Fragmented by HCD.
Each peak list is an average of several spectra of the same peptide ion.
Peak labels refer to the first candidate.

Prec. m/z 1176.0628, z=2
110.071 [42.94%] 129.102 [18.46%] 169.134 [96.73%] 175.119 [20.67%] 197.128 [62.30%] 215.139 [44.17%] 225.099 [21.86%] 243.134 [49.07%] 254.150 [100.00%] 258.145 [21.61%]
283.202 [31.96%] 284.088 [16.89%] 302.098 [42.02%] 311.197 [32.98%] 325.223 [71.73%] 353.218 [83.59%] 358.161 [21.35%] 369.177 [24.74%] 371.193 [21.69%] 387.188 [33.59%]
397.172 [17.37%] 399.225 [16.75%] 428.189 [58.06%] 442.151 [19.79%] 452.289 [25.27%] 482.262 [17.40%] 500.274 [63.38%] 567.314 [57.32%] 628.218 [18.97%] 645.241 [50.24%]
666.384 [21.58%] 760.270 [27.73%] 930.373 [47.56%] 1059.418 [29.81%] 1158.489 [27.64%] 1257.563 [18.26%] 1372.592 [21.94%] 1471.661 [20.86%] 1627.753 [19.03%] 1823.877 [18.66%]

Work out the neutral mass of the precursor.
It comes to 2350.111 Da, via (m/z − 1.00728) × 2.

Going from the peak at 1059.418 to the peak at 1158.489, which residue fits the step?
The observed gap, 99.071, agrees with the residue mass of valine (V), 99.068.

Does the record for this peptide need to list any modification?
Yes, it has carbamidomethylation on C19.

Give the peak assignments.
428.189: y4
645.241: y6
760.270: y7
930.373: y9
1059.418: y10
1158.489: y11
1257.563: y12
1372.592: y13
1471.661: y14
1627.753: y16
1823.877: y18
243.134: b2
358.161: b3
628.218: y6-NH3
397.172: b4-H2O
215.139: a2
254.150: int(PVG)
284.088: int(EDG-H2O)
302.098: int(EDG)
353.218: int(PVGV)
371.193: int(GVVD)
399.225: int(VEGL)
442.151: int(GC(+57.02)HS)
452.289: int(PVGVV)
567.314: int(PVGVVD)
110.071: Imm-H

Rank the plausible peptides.
LEDGLPVGVVDVVEGLDGC(+57.02)HSAN 99%

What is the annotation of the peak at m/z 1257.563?
For m/z 1257.563, the assignment is y12: the last 12 residues (VVEGLDGCHSAN), charge 1+.